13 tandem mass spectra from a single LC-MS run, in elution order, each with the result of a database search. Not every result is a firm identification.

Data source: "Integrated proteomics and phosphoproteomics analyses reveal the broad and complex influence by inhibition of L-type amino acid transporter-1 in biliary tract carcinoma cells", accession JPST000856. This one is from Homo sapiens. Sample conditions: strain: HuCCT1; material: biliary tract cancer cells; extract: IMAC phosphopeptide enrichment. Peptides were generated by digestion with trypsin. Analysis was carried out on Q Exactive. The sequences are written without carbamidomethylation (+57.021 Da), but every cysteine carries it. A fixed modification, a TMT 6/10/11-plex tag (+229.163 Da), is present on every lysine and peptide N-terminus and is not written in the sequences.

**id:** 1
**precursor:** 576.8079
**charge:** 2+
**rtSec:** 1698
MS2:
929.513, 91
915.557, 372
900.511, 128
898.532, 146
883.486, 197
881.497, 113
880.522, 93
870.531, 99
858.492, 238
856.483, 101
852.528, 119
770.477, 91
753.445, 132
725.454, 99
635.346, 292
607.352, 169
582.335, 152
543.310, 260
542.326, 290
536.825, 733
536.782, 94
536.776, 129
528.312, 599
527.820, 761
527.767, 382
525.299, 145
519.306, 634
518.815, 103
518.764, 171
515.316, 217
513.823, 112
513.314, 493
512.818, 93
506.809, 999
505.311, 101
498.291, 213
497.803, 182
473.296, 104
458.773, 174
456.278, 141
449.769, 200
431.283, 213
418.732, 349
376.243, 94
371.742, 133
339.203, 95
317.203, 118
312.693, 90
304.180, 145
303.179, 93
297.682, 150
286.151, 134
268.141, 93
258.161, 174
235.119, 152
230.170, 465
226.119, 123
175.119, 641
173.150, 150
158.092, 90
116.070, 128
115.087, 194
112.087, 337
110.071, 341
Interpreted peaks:
- 112.087: R-NH3 immonium
- 158.092: y1-NH3
- 175.119: y1
- 230.170: tag ion
- 286.151: y2-NH3
- 303.179: y2
- 317.203: b1
- 339.203: int PIQ
- 456.278: b2-NH3
- 513.314: y4
- 527.820: prec-H3PO4^2
- 542.326: b3-H3PO4
- 582.335: y5-H3PO4
- 880.522: b6-H3PO4
Shortlist:
- SRS[Phospho]PIQR	0.85
- SRS[Phospho]PLQR	0.10
Elemental formula: C42[13C]4H83N15[15N]O16P; Precursor mass error: -0.2 ppm; Explained intensity: 27%; Cleavages seen: 4 of 6; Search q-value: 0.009; Measured neutral mass: 1151.601 Da; Order not fixed by the main ion series: R2-S3, P4-I5

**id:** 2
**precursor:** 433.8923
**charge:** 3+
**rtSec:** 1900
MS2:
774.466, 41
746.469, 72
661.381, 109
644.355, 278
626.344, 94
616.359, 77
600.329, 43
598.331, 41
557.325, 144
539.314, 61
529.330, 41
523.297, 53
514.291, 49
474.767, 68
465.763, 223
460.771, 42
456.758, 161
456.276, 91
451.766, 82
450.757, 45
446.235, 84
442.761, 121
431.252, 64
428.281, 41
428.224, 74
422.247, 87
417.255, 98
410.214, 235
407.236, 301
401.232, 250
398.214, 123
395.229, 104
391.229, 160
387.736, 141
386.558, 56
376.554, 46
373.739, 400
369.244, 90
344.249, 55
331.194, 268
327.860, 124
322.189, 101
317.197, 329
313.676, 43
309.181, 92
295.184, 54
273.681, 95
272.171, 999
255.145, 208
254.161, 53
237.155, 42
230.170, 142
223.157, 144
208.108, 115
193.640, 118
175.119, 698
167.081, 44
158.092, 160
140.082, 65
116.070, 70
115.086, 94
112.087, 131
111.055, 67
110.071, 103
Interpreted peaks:
- 112.087: R-NH3 immonium
- 158.092: y1-NH3
- 175.119: y1
- 193.640: b1^2
- 230.170: tag ion
- 237.155: b2^2
- 254.161: y2-H2O
- 255.145: y2-NH3
- 272.171: y2
- 322.189: b4-H2O^2
- 331.194: b4^2
- 387.736: b5^2
- 401.232: prec-H3PO4^3
- 422.247: b6-H2O^2
- 431.252: b6^2
- 456.276: b2-NH3
- 465.763: b7-H3PO4^2
- 514.291: b8-H3PO4^2
- 557.325: b3-NH3
- 644.355: b4-NH3
- 661.381: b4
- 746.469: a5
- 774.466: b5
Shortlist:
- RSTSLSS[Phospho]PR	0.95
Elemental formula: C47[13C]4H92N16[15N]O20P; Precursor mass error: +0.3 ppm; Explained intensity: 51%; Cleavages seen: 7 of 8; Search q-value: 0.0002; Species: Homo sapiens; Measured neutral mass: 1298.655 Da; Order not fixed by the main ion series: T3-S4

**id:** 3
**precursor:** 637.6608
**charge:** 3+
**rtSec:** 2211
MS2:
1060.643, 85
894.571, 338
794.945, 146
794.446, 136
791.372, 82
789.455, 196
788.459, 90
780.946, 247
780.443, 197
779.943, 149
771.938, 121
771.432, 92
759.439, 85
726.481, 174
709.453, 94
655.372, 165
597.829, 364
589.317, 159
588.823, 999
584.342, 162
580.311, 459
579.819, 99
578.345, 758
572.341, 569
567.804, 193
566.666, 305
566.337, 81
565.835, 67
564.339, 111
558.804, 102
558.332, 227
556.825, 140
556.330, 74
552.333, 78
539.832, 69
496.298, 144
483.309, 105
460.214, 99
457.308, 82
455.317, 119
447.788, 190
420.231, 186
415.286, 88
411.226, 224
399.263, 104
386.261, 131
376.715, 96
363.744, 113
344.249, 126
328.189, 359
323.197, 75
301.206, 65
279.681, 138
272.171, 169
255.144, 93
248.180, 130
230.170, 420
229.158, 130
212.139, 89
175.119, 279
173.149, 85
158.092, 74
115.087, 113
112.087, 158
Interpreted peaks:
- 112.087: R-NH3 immonium
- 158.092: y1-NH3
- 175.119: y1
- 229.158: b2^2
- 230.170: tag ion
- 301.206: b1
- 328.189: b4-H3PO4^2
- 457.308: b2
- 579.819: y10^2
- 655.372: b4-H3PO4
Shortlist:
- ARES[Phospho]ENTIAAREVR	0.85
Elemental formula: C72[13C]4H133N25[15N]O29P; Precursor mass error: +1.7 ppm; Explained intensity: 16%; Cleavages seen: 4 of 13; Species: Homo sapiens; Measured neutral mass: 1909.961 Da; Order not fixed by the main ion series: E3-S4, E5-V13

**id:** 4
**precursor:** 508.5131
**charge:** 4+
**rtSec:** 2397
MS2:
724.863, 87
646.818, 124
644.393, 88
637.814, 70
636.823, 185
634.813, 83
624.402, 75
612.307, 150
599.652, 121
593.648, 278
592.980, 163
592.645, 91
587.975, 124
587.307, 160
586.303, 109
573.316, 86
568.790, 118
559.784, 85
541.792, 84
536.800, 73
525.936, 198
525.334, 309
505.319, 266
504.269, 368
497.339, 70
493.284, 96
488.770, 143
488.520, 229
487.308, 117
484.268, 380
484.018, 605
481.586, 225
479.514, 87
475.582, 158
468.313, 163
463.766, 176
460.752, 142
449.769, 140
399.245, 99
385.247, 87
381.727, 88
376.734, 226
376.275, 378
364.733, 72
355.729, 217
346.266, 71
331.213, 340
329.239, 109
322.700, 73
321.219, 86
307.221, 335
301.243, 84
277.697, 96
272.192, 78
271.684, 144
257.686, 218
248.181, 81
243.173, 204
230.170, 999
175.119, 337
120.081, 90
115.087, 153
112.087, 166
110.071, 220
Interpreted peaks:
- 112.087: R-NH3 immonium
- 230.170: tag ion
- 243.173: b2^2
- 271.684: b3^2
- 301.243: a1
- 321.219: b4^2
- 322.700: y3-NH3^2
- 329.239: b1
- 331.213: y3^2
- 355.729: b5-H3PO4^2
- 376.275: y1
- 399.245: b6-H3PO4^2
- 460.752: y6^2
- 463.766: b7-H3PO4^2
- 468.313: b2-NH3
- 484.018: prec-H3PO4^4
- 484.268: prec-H3PO4^4 13C
- 487.308: y2-H2O
- 504.269: y7^2
- 505.319: y2
- 525.334: b3-NH3
- 559.784: y8-H2O^2
- 568.790: y8^2
- 612.307: y9^2
- 624.402: b4-NH3
- 636.823: b11-H3PO4^2
- 644.393: y3-NH3
- 646.818: y10-H3PO4^2
- 724.863: y12-H3PO4^2
Shortlist:
- VRGVS[Phospho]SESSGDREK	0.80
- VRGVSS[Phospho]ESSGDREK	0.20
Species: Homo sapiens; Measured neutral mass: 2030.023 Da

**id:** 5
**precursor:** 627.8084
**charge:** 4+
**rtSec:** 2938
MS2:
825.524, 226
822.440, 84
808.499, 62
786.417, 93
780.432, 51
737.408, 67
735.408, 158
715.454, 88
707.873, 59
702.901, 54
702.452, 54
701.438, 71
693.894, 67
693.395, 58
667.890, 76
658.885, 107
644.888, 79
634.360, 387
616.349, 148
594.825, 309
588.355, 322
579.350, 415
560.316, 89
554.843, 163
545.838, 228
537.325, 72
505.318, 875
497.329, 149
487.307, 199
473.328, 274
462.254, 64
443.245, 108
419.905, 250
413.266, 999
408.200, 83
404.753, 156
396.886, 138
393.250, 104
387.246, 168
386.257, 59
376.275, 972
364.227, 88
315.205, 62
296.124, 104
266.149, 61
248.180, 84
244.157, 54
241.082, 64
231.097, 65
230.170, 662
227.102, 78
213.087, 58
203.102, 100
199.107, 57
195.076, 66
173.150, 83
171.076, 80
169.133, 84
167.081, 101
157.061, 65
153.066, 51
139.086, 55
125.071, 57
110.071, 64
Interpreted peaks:
- 199.107: int PE-CO
- 203.102: int TE-CO
- 213.087: int TE-H2O
- 227.102: int PE
- 230.170: tag ion
- 231.097: int TE
- 244.157: y2-H2O^2
- 315.205: b3^2
- 376.275: y1
- 413.266: b5-H3PO4^2
- 462.254: b5^2
- 487.307: y2-H2O
- 505.318: y2
- 560.316: b7^2
- 594.825: b8-H3PO4^2
- 616.349: y3-H2O
- 634.360: y3
- 707.873: b10-H3PO4^2
- 735.408: y4
- 822.440: y5
- 825.524: b5-H3PO4
Shortlist:
- RSRLT[Phospho]PVS[Phospho]PESSSTEEK	0.75
- RSRLT[Phospho]PVSPES[Phospho]SSTEEK	0.10
- RSRLT[Phospho]PVSPESS[Phospho]STEEK	0.10
Species: Homo sapiens; Measured neutral mass: 2507.204 Da

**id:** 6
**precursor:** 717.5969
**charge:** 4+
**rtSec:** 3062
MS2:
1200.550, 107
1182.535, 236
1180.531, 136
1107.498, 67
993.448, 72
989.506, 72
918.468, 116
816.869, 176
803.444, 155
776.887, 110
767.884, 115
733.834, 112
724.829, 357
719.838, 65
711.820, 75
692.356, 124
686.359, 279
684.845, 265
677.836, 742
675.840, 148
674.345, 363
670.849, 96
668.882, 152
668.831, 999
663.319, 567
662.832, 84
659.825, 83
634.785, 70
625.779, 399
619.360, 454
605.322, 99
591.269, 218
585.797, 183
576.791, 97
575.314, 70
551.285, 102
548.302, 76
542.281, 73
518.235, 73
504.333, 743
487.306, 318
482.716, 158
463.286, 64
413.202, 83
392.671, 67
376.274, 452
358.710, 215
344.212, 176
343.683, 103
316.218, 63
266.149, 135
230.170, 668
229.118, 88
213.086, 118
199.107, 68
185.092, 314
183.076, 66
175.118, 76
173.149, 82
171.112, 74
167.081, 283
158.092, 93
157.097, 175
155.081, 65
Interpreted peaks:
- 157.097: int SP-CO
- 167.081: int SP-H2O
- 171.112: int PT-CO
- 185.092: int SP
- 199.107: int PT
- 213.086: int PD
- 229.118: int VE
- 230.170: tag ion
- 343.683: b4-H3PO4^2
- 358.710: y4^2
- 376.274: y1
- 392.671: b4^2
- 413.202: int PSVE
- 482.716: b6-H2O^2
- 487.306: y2-NH3
- 504.333: y2
- 518.235: b7-H2O^2
- 542.281: b8-H3PO4^2
- 585.797: b9-H3PO4^2
- 591.269: b8^2
- 619.360: y3
- 625.779: b9-H2O^2
- 634.785: b9^2
- 684.845: b11-H3PO4^2
- 686.359: b4-H3PO4
- 692.356: y11-H2O^2
- 724.829: b11-H2O^2
- 733.834: b11^2
- 776.887: b13-H3PO4^2
- 803.444: y5
- 816.869: b13-H2O^2
- 918.468: y6
- 989.506: y7
Shortlist:
- ACRS[Phospho]PTAQSPTPSVEADSPDQK	0.98
Elemental formula: C110[13C]8H194N31[15N]2O45PS; Precursor mass error: +0.4 ppm; Explained intensity: 57%; Cleavages seen: 11 of 21; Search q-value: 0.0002; Species: Homo sapiens; Measured neutral mass: 2866.358 Da; Order not fixed by the main ion series: A1-S4, P5-Q8, P10-T11, P12-E15

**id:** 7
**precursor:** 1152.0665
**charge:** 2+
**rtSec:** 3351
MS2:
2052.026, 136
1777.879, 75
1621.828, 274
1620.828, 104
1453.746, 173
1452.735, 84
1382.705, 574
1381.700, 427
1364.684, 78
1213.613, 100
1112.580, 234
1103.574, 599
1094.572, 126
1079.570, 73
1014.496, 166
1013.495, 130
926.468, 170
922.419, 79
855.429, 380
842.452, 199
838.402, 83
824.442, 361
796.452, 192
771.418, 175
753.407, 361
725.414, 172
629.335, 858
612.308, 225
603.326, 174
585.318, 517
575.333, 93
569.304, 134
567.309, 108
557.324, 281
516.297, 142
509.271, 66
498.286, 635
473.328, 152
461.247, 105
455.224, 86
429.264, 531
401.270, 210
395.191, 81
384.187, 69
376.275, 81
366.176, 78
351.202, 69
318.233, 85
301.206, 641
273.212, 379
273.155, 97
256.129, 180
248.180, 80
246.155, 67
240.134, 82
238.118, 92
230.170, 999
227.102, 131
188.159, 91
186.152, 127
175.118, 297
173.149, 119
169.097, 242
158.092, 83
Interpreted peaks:
- 158.092: y1-NH3
- 169.097: int PA
- 175.118: y1
- 227.102: int PE
- 230.170: tag ion
- 238.118: int PAS-H2O
- 240.134: int PAA
- 246.155: y2
- 256.129: int PAS
- 273.212: a1
- 301.206: b1
- 384.187: int PASQ
- 395.191: int APEP
- 401.270: a2
- 429.264: b2
- 455.224: int PASQA
- 461.247: y4
- 498.286: b3-H2O
- 516.297: b3
- 585.318: b4-H3PO4
- 612.308: y6-NH3
- 629.335: y6
- 753.407: b6-H3PO4
- 824.442: b7-H3PO4
- 838.402: y8-NH3
- 855.429: y8
- 922.419: b7
- 926.468: y9
- 1013.495: y10
- 1079.570: b10-H3PO4
- 1213.613: y12
- 1364.684: y14-NH3
- 1381.700: y14
- 1382.705: y14 13C
- 1452.735: y15
- 1620.828: y17
Shortlist:
- AQSS[Phospho]PAAPASLSAPEPASQAR	0.95
Elemental formula: C91[13C]4H157N27[15N]O36P; Precursor mass error: +1.2 ppm; Explained intensity: 69%; Cleavages seen: 14 of 20; Species: Homo sapiens; Measured neutral mass: 2302.118 Da; Order not fixed by the main ion series: P5-A6, P8-A9, S10-L11, P14-E15, P16-A17, S18-Q19

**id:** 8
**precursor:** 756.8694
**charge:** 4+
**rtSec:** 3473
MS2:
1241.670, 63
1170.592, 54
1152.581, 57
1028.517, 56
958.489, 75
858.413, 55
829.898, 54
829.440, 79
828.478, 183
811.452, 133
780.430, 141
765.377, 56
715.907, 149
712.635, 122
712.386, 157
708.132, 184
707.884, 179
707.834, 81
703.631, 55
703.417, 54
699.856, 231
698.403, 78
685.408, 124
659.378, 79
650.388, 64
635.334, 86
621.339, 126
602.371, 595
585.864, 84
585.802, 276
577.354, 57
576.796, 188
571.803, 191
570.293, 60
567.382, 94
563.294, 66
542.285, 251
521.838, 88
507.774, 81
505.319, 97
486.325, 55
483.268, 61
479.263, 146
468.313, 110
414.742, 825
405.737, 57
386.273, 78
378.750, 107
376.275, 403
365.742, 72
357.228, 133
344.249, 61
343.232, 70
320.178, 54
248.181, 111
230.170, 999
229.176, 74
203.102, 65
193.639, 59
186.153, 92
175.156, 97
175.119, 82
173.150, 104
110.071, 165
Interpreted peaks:
- 193.639: b1^2
- 230.170: tag ion
- 357.228: b4^2
- 376.275: y1
- 386.273: b1
- 405.737: b5-H2O^2
- 414.742: b5^2
- 468.313: b2-NH3
- 479.263: b6^2
- 486.325: int QK
- 505.319: y2
- 507.774: b7^2
- 521.838: y5-H3PO4^2
- 542.285: b8-H3PO4^2
- 567.382: b3-NH3
- 585.802: b9-H3PO4^2
- 585.864: y6-H3PO4^2
- 602.371: y3
- 635.334: b10-H3PO4^2
- 650.388: y7-H3PO4^2
- 685.408: y4-H3PO4
- 699.856: b11-H3PO4^2
- 715.907: y8-H3PO4^2
- 765.377: y4-H2O
- 780.430: y9-H3PO4^2
- 811.452: b5-NH3
- 828.478: b5
- 829.898: b13-H3PO4^2
- 1170.592: b9-H3PO4
Shortlist:
- RVVEDEGS[Phospho]SVEMEQKT[Phospho]PEK	0.90
- RVVEDEGSS[Phospho]VEMEQKT[Phospho]PEK	0.10
Elemental formula: C113[13C]12H211N28[15N]3O48P2S; Precursor mass error: -1.6 ppm; Explained intensity: 64%; Cleavages seen: 8 of 18; Species: Homo sapiens; Measured neutral mass: 3023.448 Da; Order not fixed by the main ion series: V2-E4, S8-T16

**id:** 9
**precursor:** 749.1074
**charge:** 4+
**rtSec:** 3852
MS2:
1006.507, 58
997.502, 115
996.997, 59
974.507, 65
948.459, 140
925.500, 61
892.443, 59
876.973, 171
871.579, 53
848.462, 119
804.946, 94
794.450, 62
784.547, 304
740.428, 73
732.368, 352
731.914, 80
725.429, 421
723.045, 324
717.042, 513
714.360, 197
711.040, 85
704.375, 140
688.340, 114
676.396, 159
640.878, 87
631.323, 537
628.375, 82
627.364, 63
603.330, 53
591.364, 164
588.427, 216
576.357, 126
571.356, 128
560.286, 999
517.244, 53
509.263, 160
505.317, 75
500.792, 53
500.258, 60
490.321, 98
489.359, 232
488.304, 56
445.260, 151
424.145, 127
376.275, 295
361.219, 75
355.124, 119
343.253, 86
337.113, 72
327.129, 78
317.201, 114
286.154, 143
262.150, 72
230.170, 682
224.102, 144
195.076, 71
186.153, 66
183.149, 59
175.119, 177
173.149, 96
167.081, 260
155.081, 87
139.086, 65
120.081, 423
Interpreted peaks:
- 120.081: F immonium
- 155.081: int PG
- 175.119: y1
- 230.170: tag ion
- 262.150: y2
- 317.201: b1
- 361.219: y3
- 445.260: b2
- 560.286: b3
- 571.356: y5
- 576.357: y9-H3PO4^2
- 603.330: a4
- 628.375: y6
- 631.323: b4
- 640.878: y10-H3PO4^2
- 676.396: y11-H3PO4^2
- 704.375: a5
- 714.360: b5-H2O
- 725.429: y7
- 732.368: b5
- 740.428: y12-H3PO4^2
- 794.450: y8-H3PO4
- 804.946: y13-H3PO4^2
- 848.462: y14-H3PO4^2
- 876.973: y15-H3PO4^2
- 925.500: y16-H3PO4^2
- 948.459: b7-H3PO4
Shortlist:
- SQDATFS[Phospho]PGSEQAEKS[Phospho]PGPIVSR	0.99
Elemental formula: C116[13C]8H201N31[15N]2O48P2; Precursor mass error: +0.6 ppm; Explained intensity: 55%; Cleavages seen: 11 of 22; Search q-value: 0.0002; Species: Homo sapiens; Measured neutral mass: 2992.400 Da; Order not fixed by the main ion series: F6-S16, P19-I20

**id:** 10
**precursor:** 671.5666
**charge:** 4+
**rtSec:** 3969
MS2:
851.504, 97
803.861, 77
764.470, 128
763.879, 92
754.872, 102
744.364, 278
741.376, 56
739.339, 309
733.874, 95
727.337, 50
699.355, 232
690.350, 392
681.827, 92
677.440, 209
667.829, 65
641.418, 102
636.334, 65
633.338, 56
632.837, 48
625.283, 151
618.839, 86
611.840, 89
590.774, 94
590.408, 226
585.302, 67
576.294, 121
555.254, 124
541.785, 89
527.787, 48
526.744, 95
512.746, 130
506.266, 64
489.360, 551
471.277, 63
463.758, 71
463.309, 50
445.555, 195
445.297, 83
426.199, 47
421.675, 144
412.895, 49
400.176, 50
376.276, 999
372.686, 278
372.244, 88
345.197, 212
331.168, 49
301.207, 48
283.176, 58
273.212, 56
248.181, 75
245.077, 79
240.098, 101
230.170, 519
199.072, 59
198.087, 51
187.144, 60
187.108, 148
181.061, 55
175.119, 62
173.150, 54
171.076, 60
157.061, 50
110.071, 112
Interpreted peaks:
- 230.170: tag ion
- 245.077: int DE
- 331.168: b3^2
- 345.197: b1
- 372.686: b4-H3PO4^2
- 376.276: y1
- 421.675: b4^2
- 489.360: y2
- 506.266: b7-H3PO4^2
- 526.744: b6^2
- 541.785: b8-H3PO4^2
- 555.254: b7^2
- 590.408: y3
- 590.774: b8^2
- 625.283: b9-H3PO4^2
- 633.338: a3
- 677.440: y4
- 681.827: b10-H3PO4^2
- 739.339: b11-H3PO4^2
- 744.364: b4-H3PO4
- 764.470: y5
- 803.861: b12-H3PO4^2
- 851.504: y6
Shortlist:
- DCRT[Phospho]PLGAS[Phospho]LDEQSSSTLK	0.98
Elemental formula: C99[13C]8H183N27[15N]2O44P2S; Precursor mass error: -0.2 ppm; Explained intensity: 58%; Cleavages seen: 12 of 18; Species: Homo sapiens; Measured neutral mass: 2682.237 Da; Order not fixed by the main ion series: C2-R3, P5-L6, S9-Q13

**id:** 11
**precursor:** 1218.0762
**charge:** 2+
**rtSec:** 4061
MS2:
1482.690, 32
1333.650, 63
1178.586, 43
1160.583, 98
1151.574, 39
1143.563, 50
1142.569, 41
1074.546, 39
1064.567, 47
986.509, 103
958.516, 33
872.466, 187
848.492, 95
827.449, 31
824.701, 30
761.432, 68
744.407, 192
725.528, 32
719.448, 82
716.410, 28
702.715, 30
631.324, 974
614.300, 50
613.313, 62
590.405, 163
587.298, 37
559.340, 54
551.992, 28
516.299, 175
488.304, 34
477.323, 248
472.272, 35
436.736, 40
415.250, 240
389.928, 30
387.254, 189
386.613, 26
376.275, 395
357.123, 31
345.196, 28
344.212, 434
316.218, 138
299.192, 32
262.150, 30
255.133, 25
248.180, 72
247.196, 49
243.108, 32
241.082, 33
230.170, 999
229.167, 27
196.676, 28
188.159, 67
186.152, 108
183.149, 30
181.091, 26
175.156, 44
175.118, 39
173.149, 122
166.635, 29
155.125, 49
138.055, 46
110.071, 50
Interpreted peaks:
- 230.170: tag ion
- 243.108: int QN
- 316.218: a1
- 344.212: b1
- 376.275: y1
- 387.254: a2
- 415.250: b2
- 477.323: y2
- 488.304: a3
- 516.299: b3
- 590.405: y3
- 613.313: b4-H2O
- 614.300: b4-NH3
- 631.324: b4
- 716.410: a5
- 719.448: y4
- 744.407: b5
- 848.492: y5
- 872.466: b6
- 958.516: a7
- 986.509: b7
- 1064.567: y7
- 1142.569: b9-H3PO4
- 1143.563: b9-H3PO4 13C
- 1178.586: y8-NH3
Shortlist:
- NATDLQNS[Phospho]SMSEEELTK	0.45
- NATDLQNSS[Phospho]MSEEELTK	0.45
- NATDLQNSSMS[Phospho]EEELTK	0.05
Species: Homo sapiens; Measured neutral mass: 2434.138 Da

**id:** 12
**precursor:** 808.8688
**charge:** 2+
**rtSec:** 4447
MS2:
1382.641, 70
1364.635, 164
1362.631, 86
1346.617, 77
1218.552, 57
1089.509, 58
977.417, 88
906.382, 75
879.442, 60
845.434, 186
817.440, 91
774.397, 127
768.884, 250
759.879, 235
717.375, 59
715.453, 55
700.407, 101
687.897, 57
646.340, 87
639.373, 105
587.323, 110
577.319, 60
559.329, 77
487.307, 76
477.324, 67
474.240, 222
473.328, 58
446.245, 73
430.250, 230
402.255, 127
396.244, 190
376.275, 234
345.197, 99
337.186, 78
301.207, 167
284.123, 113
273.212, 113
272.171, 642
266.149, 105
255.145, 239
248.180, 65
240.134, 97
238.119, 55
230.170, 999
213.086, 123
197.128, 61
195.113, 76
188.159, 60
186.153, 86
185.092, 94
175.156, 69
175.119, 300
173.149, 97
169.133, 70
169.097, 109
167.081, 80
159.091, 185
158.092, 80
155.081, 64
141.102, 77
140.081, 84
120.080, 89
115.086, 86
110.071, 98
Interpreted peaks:
- 120.080: F immonium
- 158.092: y1-NH3
- 159.091: W immonium
- 175.119: y1
- 230.170: tag ion
- 255.145: y2-NH3
- 272.171: y2
- 273.212: a1
- 301.207: b1
- 402.255: a2
- 430.250: b2
- 577.319: b3
- 646.340: b4-H3PO4
- 717.375: b5-H3PO4
- 759.879: prec-H3PO4^2
- 774.397: b6-H3PO4
- 845.434: b7-H3PO4
- 1089.509: y10-H3PO4
- 1218.552: y11-H3PO4
Shortlist:
- AEFS[Phospho]AGAWSEPR	0.99
Elemental formula: C66[13C]4H103N17[15N]O24P; Precursor mass error: -0.3 ppm; Explained intensity: 48%; Cleavages seen: 5 of 11; Species: Homo sapiens; Measured neutral mass: 1615.723 Da; Order not fixed by the main ion series: S4-E10

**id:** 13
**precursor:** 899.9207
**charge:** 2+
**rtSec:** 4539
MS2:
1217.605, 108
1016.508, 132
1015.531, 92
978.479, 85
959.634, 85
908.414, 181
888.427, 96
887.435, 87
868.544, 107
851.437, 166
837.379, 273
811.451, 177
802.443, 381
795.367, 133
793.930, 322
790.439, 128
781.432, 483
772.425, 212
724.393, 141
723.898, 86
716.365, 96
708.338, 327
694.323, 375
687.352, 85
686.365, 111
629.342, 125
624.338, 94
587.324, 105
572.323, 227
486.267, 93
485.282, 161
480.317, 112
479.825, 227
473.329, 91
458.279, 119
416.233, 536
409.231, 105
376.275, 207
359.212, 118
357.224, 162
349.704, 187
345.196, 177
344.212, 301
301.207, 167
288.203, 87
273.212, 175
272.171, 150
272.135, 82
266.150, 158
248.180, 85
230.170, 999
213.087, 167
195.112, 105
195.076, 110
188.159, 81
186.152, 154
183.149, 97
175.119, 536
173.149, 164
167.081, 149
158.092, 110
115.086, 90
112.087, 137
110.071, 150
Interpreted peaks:
- 112.087: R-NH3 immonium
- 158.092: y1-NH3
- 175.119: y1
- 230.170: tag ion
- 273.212: a1
- 288.203: y2
- 301.207: b1
- 357.224: y3-H3PO4
- 416.233: b2
- 694.323: b4
- 795.367: b5
Shortlist:
- ADYDTLS[Phospho]LRS[Phospho]LR	0.85
- ADYDT[Phospho]LSLRS[Phospho]LR	0.15
Elemental formula: C68[13C]4H122N19[15N]O29P2; Precursor mass error: +0.1 ppm; Explained intensity: 30%; Cleavages seen: 6 of 11; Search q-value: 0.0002; Species: Homo sapiens; Measured neutral mass: 1797.827 Da; Order not fixed by the main ion series: Y3-D4, L6-S10